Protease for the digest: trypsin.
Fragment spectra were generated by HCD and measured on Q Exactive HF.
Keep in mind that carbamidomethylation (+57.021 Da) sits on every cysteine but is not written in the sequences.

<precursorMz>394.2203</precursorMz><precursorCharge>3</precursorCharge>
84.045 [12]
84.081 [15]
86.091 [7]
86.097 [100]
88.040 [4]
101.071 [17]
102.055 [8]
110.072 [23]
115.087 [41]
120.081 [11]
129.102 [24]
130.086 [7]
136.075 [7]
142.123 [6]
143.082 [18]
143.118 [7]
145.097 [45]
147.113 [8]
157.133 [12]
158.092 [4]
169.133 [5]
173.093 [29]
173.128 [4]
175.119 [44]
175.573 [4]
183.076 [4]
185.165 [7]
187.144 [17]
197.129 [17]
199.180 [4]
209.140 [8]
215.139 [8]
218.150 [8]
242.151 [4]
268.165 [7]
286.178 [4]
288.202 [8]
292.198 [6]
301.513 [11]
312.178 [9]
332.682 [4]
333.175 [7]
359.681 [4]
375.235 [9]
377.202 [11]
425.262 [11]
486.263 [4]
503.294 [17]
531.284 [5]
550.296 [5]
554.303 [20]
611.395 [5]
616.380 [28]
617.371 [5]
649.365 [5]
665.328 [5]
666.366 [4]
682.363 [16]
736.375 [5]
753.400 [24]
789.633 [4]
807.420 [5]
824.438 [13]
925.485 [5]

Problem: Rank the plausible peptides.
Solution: AALTAAQELHR - very high, 99%

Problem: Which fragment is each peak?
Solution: 84.045 imm. E-H2O; 86.097 imm. L/I; 101.071 imm. Q; 102.055 imm. E; 110.072 imm. H; 115.087 a2+; 143.082 b2+; 145.097 int(TA-CO); 158.092 y1-NH3+; 173.093 int(TA); 175.119 y1+; 187.144 int(LT-CO); 197.129 int(LT-H2O); 215.139 int(LT); 268.165 int(ALT-H2O); 286.178 int(ALT); 312.178 y2+; 332.682 y5-H2O++; 333.175 y5-NH3++; 377.202 y6++; 425.262 y3+; 554.303 y4+; 682.363 y5+; 736.375 y6-NH3+; 753.400 y6+; 824.438 y7+; 925.485 y8+